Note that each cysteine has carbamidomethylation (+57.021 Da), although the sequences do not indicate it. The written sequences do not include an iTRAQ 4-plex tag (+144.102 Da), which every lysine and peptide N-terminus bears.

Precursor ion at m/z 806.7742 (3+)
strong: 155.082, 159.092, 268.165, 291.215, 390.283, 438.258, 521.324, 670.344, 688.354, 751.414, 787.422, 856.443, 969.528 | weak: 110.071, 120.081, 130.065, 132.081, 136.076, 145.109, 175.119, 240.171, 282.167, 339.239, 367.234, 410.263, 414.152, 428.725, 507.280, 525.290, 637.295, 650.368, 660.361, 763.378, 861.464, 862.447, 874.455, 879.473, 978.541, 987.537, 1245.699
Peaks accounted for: y1 +K at 291.215, y2 +V at 390.283, y3 +M at 521.324, y4 +E at 650.368, y5 +T at 751.414, y6 +Q at 879.473, y7 +V at 978.541, y10 +PGL at 1245.699, b1 +H at 282.167, b3 +GV at 438.258, b4 +S at 525.290, b5 +Y at 688.354, b6 +V at 787.422, b7 +S at 874.455, b8 +L at 987.537, y6-H2O at 861.464, y6-NH3 at 862.447, b4-H2O at 507.280, b5-H2O at 670.344, b7-H2O at 856.443, b7-H2O(2+) at 428.725, b8-H2O at 969.528, a3 at 410.263, a5 at 660.361, internal PG at 155.082, internal PGL at 268.165, internal PGLV at 367.234, immonium H at 110.071, immonium Y at 136.076, immonium W at 159.092, whole tag at 145.109
Proposed peptides:
1. HGVSYVSLWPGLVQTEMVK	firm
Formula: C106[13C]6H176N26[15N]2O29S
Mass error: -0.5 ppm
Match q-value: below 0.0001
Source protein: Dehydrogenase/reductase SDR family member 1 (Dhrs1, Q99L04)
Residues the ladder does not order: G2-V3, P10-L12

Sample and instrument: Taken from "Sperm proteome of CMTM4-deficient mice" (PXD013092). The origin of the sample is Mus musculus. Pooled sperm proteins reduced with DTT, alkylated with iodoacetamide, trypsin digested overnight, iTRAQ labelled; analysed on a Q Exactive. The sample: material: sperm; itraq mix: Cmtm4 knockout and wild type. Digestion protease: trypsin. Acquired on Q Exactive.